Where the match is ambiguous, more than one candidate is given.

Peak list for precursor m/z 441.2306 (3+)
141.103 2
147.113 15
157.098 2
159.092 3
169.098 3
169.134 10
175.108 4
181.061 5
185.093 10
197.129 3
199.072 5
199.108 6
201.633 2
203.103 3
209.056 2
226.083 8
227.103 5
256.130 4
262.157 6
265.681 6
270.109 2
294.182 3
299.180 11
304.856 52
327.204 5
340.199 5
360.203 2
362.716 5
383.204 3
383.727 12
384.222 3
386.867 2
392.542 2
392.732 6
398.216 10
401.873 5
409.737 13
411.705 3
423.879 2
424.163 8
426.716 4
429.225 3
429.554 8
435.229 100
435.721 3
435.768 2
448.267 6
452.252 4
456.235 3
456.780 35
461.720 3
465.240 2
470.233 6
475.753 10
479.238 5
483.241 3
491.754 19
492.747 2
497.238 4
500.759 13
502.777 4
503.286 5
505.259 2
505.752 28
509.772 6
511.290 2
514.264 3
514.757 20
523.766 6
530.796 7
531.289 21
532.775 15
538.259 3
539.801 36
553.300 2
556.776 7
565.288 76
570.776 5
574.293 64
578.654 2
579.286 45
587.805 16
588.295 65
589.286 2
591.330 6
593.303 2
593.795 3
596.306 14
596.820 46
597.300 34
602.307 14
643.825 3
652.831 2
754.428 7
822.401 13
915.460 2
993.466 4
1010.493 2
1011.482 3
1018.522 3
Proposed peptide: ENGWRARSAFK
Est. probability: 0.99
Close rivals: none close
Elemental formula: C58H88N20O16 | Explained intensity: 43% | Bond coverage: 8 of 10 | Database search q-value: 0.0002 | Stretches of unproven order: W4-R5, A6-R7
Ions assigned:
435.229	prec-H2O+++
588.295	b10++
596.820	y10++
579.286	b10-H2O++
539.801	y9++
505.752	b9-H2O++
531.289	y9-NH3++
514.757	b9++
147.113	y1
409.737	y7-NH3++
398.216	y10+++
226.083	b2-H2O
530.796	y9-H2O++
470.233	b8-H2O++
591.330	y5-NH3
479.238	b8++
340.199	y6++
502.777	y8-NH3++
452.252	y4
426.716	b7-H2O++
294.182	y2
435.721	b7++
1011.482	b9-NH3
159.092	imm W
511.290	y8++
360.203	y9+++
1010.493	b9-H2O

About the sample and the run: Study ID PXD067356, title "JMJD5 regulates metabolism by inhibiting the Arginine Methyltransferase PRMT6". Species listed for the study: Homo sapiens and Mus musculus. Conditions of this sample: genotype: JMJD5 wild type. Enzyme: trypsin. Recorded with HCD fragmentation (instrument: Orbitrap Fusion Lumos).